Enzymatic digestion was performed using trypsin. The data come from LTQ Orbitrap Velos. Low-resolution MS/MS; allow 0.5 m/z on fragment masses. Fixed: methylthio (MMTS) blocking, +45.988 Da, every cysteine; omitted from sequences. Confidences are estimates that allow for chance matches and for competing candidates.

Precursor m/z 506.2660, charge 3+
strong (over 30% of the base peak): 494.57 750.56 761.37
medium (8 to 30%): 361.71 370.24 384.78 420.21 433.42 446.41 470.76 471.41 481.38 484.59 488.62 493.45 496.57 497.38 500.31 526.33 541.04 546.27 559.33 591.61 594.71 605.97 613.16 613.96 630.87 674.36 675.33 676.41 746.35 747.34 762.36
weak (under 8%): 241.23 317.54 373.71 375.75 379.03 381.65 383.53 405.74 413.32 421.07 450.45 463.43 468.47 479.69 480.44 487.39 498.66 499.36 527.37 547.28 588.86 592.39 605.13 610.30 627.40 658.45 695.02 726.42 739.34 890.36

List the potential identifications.
QKLQEESDLEVAK, almost certain, 99%

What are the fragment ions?
- b3, 370.24
- b8-18^2+, 470.76
- b8^2+, 479.69
- precursor-18^3+, 500.31
- y5, 559.33
- b5-17, 610.30
- b5, 627.40
- y11^2+, 630.87
- y6, 674.36
- y12^2+, 695.02
- b6-17, 739.34
- y7, 761.37
- y7 iso1, 762.36
- y8, 890.36

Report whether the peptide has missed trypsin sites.
Cleavage was missed after K2, for a total of 1.

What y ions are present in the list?
y5, y6, y7, y8, y11 and y12.